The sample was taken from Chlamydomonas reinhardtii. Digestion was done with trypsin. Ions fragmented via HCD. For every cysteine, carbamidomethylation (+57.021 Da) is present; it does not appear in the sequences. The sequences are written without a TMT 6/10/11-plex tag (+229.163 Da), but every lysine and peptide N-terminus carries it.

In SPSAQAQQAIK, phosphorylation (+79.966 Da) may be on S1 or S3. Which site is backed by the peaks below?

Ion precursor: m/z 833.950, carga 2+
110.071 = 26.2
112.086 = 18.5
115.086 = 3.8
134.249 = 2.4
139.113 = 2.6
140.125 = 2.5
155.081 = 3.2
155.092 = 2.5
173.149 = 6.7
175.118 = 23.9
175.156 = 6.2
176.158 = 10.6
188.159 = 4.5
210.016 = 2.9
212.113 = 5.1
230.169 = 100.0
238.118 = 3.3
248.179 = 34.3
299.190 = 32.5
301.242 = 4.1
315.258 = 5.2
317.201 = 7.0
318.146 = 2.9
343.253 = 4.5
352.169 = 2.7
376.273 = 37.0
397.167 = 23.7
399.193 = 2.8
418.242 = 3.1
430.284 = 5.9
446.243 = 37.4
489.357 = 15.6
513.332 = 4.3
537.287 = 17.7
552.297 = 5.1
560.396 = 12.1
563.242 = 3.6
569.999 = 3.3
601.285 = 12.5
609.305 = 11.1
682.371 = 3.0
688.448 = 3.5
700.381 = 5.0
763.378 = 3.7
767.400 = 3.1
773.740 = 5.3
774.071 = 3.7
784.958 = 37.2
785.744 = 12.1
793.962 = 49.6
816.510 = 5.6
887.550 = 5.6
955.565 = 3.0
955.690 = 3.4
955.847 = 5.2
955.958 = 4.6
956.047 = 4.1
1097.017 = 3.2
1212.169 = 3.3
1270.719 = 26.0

Position of the modification: S1. Written out: S(ph)PSAQAQQAIK. Compatible with b1 at 397.167 and y10 at 1270.719: S1. Not compatible: S3.

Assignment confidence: 99%
Identified fragments: 230.169 (tag ion); 376.273 (y1); 397.167 (b1); 399.193 (AQAQ internal); 489.357 (y2); 560.396 (y3); 563.242 (b3-H2O); 682.371 (b5-H3PO4); 688.448 (y4); 784.958 (prec-H3PO4++); 816.510 (y5); 887.550 (y6); 1270.719 (y10)